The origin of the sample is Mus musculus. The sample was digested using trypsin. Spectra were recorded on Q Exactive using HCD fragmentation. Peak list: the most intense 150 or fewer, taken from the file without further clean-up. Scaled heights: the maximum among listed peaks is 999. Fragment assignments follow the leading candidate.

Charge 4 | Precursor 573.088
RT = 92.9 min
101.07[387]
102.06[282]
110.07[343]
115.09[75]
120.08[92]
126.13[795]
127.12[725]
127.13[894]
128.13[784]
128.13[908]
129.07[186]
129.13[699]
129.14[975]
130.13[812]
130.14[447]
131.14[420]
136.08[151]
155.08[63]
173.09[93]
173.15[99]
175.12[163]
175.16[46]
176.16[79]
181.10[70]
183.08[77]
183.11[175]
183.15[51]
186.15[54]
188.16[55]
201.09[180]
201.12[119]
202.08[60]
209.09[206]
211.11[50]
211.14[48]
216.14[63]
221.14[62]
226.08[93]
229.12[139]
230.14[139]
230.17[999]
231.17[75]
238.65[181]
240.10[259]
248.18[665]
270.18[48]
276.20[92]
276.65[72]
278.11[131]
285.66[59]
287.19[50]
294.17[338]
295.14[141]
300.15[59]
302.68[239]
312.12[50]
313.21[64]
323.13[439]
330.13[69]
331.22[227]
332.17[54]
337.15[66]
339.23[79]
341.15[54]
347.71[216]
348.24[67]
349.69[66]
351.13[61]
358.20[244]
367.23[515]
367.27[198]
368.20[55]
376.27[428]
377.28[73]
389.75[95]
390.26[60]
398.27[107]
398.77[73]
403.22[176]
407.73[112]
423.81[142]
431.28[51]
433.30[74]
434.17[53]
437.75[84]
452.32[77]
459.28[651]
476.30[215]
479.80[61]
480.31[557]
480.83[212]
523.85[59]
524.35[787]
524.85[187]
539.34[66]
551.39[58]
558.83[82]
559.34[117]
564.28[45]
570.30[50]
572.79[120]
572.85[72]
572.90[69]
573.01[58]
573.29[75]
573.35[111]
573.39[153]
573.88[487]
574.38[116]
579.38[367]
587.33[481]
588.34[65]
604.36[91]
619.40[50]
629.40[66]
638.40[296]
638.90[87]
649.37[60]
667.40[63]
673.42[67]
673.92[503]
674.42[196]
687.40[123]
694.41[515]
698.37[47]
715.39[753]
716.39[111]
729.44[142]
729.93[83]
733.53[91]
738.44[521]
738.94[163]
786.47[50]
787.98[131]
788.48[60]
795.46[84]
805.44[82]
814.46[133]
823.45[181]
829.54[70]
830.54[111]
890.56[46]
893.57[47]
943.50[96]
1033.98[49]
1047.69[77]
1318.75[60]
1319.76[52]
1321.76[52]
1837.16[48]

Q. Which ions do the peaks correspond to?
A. 376.27 -> y1 +K(tmt); 733.53 -> y2 +K(tmt); 367.27 -> y2^2+; 423.81 -> y3^2+ +I; 480.83 -> y4^2+ +N; 1047.69 -> y5 +S; 524.35 -> y5^2+; 638.40 -> y7^2+ +EV; 673.92 -> y8^2+ +A; 738.44 -> y9^2+ +E; 787.98 -> y10^2+ +V; 331.22 -> b1 +(tmt)-T; 459.28 -> b2 +Q; 587.33 -> b3 +Q; 715.39 -> b4 +Q; 814.46 -> b5 +V; 943.50 -> b6 +E; 629.40 -> y7-H2O^2+; 729.44 -> y9-H2O^2+; 570.30 -> b3-NH3; 698.37 -> b4-NH3; 431.28 -> a2; 559.34 -> a3; 687.40 -> a4; 786.47 -> a5; 300.15 -> int. VEA; 312.12 -> int. EAE-H2O; 330.13 -> int. EAE; 101.07 -> imm Q; 102.06 -> imm E; 230.17 -> whole tag; 126.13 -> reporter ion; 127.12 -> reporter ion; 127.13 -> reporter ion; 128.13 -> reporter ion; 128.13 -> reporter ion; 129.13 -> reporter ion; 129.14 -> reporter ion; 130.13 -> reporter ion; 130.14 -> reporter ion; 131.14 -> reporter ion; 231.17 -> whole tag iso1; 377.28 -> y1 iso1; 524.85 -> y5^2+ iso1; 588.34 -> b3 iso1; 638.90 -> y7^2+ iso1; 674.42 -> y8^2+ iso1; 716.39 -> b4 iso1; 729.93 -> y9-H2O^2+ iso1; 738.94 -> y9^2+ iso1; 788.48 -> y10^2+ iso1

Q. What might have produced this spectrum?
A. (tmt)-TQQQVEAEVSNIK(tmt)K(tmt) - 99%

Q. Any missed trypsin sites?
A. Yes, 1: after K13.